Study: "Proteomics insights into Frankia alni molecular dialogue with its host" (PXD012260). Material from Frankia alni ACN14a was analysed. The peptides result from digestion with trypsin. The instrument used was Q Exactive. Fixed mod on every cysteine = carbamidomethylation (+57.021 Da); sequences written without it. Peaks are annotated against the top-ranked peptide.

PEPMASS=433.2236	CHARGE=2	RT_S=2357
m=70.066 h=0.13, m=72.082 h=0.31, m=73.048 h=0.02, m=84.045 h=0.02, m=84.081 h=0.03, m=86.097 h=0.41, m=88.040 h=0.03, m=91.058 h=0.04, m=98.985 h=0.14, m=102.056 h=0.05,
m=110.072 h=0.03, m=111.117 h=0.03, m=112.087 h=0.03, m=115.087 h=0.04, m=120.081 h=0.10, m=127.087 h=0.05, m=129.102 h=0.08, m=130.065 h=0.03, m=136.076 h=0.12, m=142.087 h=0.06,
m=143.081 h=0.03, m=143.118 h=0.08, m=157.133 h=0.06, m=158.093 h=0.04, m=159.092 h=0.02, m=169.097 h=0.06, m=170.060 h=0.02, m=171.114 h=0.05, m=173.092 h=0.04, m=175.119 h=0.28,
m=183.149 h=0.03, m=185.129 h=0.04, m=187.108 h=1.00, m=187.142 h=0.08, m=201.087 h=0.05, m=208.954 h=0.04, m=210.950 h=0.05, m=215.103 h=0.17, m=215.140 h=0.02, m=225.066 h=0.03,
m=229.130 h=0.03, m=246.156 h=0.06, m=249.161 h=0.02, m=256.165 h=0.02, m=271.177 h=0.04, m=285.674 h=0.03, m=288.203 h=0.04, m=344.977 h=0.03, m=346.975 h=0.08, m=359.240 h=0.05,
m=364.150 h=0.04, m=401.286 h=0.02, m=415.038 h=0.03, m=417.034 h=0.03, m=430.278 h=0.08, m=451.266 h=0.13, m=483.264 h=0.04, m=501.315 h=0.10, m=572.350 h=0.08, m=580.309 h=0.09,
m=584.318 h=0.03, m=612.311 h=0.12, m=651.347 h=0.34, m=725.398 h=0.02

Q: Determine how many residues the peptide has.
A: It contains 7 residues.

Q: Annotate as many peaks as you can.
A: 187.11 -> a2+, 86.10 -> imm. L/I, 651.35 -> y5+, 72.08 -> imm. V, 175.12 -> y1+, 215.10 -> b2+, 451.27 -> y3+, 136.08 -> imm. Y, 580.31 -> y4+, 143.12 -> int. VA-CO, 201.09 -> int. AE, 171.11 -> int. VA, 102.06 -> imm. E, 271.18 -> y2-NH3+, 158.09 -> y1-NH3+, 364.15 -> int. AEY, 288.20 -> y2+, 173.09 -> int. AE-CO, 88.04 -> a1+, 112.09 -> imm. R-NH3, 84.05 -> imm. E-H2O

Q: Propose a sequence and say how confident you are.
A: DVAEYLR
Match confidence: 99%
Probable second peptide in the scan: RPSAAELAAALAR, charge 3, m/z 432.92; its peaks: 246.16 -> y2+, 359.24 -> y3+, 430.28 -> y4+, 483.26 -> b5+, 501.32 -> y5+, 572.35 -> y6+, 612.31 -> b6+, 725.40 -> b7+